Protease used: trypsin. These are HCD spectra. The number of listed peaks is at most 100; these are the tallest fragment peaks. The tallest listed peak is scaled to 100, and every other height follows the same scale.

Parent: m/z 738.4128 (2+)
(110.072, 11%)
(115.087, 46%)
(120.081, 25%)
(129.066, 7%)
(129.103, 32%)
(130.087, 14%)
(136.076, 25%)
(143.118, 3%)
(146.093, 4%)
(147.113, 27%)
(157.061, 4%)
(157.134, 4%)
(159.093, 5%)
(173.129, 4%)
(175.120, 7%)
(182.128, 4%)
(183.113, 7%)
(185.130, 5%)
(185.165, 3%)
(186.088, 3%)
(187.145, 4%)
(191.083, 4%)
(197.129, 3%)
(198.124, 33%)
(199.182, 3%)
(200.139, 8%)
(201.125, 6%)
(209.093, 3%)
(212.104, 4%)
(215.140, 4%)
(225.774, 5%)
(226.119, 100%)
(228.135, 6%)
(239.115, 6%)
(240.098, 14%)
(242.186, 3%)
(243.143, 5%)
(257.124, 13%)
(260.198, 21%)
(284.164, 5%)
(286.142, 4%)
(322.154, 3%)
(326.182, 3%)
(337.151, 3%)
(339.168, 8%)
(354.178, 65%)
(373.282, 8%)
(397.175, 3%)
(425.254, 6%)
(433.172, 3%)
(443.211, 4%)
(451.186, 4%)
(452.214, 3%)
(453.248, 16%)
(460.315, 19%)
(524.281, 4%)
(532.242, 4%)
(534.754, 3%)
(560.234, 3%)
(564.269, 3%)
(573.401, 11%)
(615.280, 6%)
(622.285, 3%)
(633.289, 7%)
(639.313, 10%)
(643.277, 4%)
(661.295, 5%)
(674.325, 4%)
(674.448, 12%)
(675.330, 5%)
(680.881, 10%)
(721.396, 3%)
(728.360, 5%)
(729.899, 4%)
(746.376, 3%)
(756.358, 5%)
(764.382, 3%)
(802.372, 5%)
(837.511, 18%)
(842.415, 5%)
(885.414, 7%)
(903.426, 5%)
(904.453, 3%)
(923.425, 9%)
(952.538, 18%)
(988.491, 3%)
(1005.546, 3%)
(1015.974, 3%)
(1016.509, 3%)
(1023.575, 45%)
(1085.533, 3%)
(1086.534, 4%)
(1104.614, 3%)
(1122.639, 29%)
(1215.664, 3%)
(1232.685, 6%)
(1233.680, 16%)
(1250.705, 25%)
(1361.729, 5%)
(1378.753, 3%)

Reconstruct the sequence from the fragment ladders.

The precursor appears at m/z 738.4128 with charge 2+; its neutral mass is 1474.811 Da.

Here is the y series, read from the C-terminus and starting from water plus a proton (19.018):
y1 147.113: +128.095 = K
y2 260.198: +113.085 = L/I
y3 373.282: +113.084 = L/I
y4 460.315: +87.033 = S
y5 573.401: +113.086 = L/I
y6 674.448: +101.047 = T
y7 837.511: +163.063 = Y
y8 952.538: +115.027 = D
y9 1023.575: +71.037 = A
y10 1122.639: +99.064 = V
y11 1250.705: +128.066 = Q
y12 1378.753: +128.048 = Q
Last y ion to whole peptide (MH+): 97.07 = P

Take a proton (1.007) as the start and read the b series from the N-terminus:
b2 226.119: +225.112 = tentatively P + Q, order unknown
b3 354.178: +128.059 = Q
b4 453.248: +99.070 = V
b5 524.281: +71.033 = A
b6 639.313: +115.032 = D
b7 802.372: +163.059 = Y
b8 903.426: +101.054 = T
b9 1016.509: +113.083 = L/I

Peptide match PQQVADYTLSLLK; calc. mass 1474.803 Da. The ladders do not distinguish L from I.

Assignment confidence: 99%
Peak identities: {"226.12": "b2", "354.18": "b3", "1023.58": "y9", "198.12": "a2", "129.10": "y1-H2O", "1122.64": "y10", "147.11": "y1", "136.08": "Y immonium", "1250.71": "y11", "260.20": "y2", "460.32": "y4", "837.51": "y7", "952.54": "y8", "1233.68": "y11-NH3", "453.25": "b4", "130.09": "y1-NH3", "257.12": "int. QQ", "674.45": "y6", "573.40": "y5", "639.31": "b6", "680.88": "y12-H2O++", "200.14": "int. QV-CO", "373.28": "y3", "885.41": "b8-H2O", "183.11": "int. LS-H2O", "228.14": "int. QV", "1232.69": "y11-H2O", "201.13": "int. LS", "425.25": "a4", "802.37": "b7", "903.43": "b8", "1361.73": "y12-NH3", "215.14": "int. TL", "524.28": "b5", "1086.53": "b10-H2O isotope", "173.13": "int. LS-CO", "286.14": "int. VAD", "451.19": "int. ADYT", "187.15": "int. TL-CO", "729.90": "p-NH3++", "326.18": "a3", "337.15": "b3-NH3", "242.19": "y2-H2O", "1085.53": "b10-H2O", "622.29": "b6-NH3", "209.09": "b2-NH3", "197.13": "int. TL-H2O", "1016.51": "b9", "1378.75": "y12"}